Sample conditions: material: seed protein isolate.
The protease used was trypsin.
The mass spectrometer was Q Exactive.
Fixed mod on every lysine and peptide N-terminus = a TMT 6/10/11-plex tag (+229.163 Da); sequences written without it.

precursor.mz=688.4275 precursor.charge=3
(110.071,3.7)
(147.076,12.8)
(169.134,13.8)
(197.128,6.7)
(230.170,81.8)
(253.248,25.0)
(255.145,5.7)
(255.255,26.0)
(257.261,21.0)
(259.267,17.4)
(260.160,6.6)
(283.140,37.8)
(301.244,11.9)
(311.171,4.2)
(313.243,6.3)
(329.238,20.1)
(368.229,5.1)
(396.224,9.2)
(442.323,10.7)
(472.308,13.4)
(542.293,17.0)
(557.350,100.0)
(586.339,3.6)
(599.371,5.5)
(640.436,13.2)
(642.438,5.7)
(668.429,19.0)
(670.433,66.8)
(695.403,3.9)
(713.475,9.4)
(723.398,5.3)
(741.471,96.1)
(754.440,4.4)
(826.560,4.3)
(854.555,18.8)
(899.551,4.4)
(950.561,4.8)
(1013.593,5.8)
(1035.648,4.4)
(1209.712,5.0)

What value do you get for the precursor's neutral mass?
M = (m/z − 1.00728) × 3 = 2062.261 Da.

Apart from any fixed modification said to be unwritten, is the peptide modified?
No.

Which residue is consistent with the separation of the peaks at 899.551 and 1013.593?
The peaks are 114.042 apart, matching asparagine (N) with residue mass 114.043.

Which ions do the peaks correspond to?
147.076 -> y1 | 260.160 -> y2 | 542.293 -> y5 | 899.551 -> y6 | 1013.593 -> y7 | 1209.712 -> y9 | 329.238 -> b1 | 442.323 -> b2 | 557.350 -> b3 | 670.433 -> b4 | 741.471 -> b5 | 854.555 -> b6 | 301.244 -> a1 | 642.438 -> a4 | 713.475 -> a5 | 826.560 -> a6 | 169.134 -> internal-PV-CO | 197.128 -> internal-PV | 283.140 -> internal-PGQ | 311.171 -> internal-PVN | 396.224 -> internal-PGQL | 472.308 -> internal-NK | 668.429 -> internal-PVNK | 230.170 -> whole tag

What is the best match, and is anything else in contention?
VLDLAIPVNKPGQLQ, probability 99%

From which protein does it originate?
Provicilin (P02854, Pisum sativum), residues 133 to 147; it is shared, with other genes numbering 6.

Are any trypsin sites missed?
None.

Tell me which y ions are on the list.
y1, y2, y5, y6, y7 and y9.